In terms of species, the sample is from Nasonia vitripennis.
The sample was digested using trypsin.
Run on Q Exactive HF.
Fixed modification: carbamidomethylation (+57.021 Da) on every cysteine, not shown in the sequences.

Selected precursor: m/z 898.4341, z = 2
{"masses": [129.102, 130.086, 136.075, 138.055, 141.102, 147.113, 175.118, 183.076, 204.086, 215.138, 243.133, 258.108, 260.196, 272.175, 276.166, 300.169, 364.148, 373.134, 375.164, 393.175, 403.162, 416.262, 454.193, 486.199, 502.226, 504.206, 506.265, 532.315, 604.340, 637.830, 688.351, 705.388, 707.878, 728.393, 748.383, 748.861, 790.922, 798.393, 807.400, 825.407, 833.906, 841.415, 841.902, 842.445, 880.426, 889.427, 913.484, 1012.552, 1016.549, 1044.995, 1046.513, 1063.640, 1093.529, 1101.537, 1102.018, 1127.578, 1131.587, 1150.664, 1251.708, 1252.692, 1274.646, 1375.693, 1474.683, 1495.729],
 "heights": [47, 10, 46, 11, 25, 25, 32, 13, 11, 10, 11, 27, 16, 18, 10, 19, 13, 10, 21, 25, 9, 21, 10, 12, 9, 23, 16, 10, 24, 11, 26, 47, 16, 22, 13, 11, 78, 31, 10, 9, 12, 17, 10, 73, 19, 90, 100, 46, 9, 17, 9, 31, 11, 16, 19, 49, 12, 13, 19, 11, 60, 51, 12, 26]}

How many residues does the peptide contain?
Number of residues: 16.

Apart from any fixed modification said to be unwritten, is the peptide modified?
No.

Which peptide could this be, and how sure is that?
1. EAGYTFDVAHTSQLTR [confident, 99%]

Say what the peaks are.
| m/z | ion |
|---|---|
| 136.075 | immonium Y |
| 175.118 | y1 |
| 183.076 | b2-18 |
| 215.138 | internal LT |
| 258.108 | b3 |
| 276.166 | y2 |
| 364.148 | internal TFD |
| 393.175 | internal AGYT |
| 403.162 | b4-18 |
| 504.206 | b5-18 |
| 604.340 | y5 |
| 637.830 | y11^2 |
| 688.351 | y12^2 |
| 705.388 | y6 |
| 798.393 | y14^2 |
| 833.906 | y15^2 |
| 842.445 | y7 |
| 889.427 | precursor-18^2 |
| 913.484 | y8 |
| 1012.552 | y9 |
| 1127.578 | y10 |
| 1274.646 | y11 |
| 1375.693 | y12 |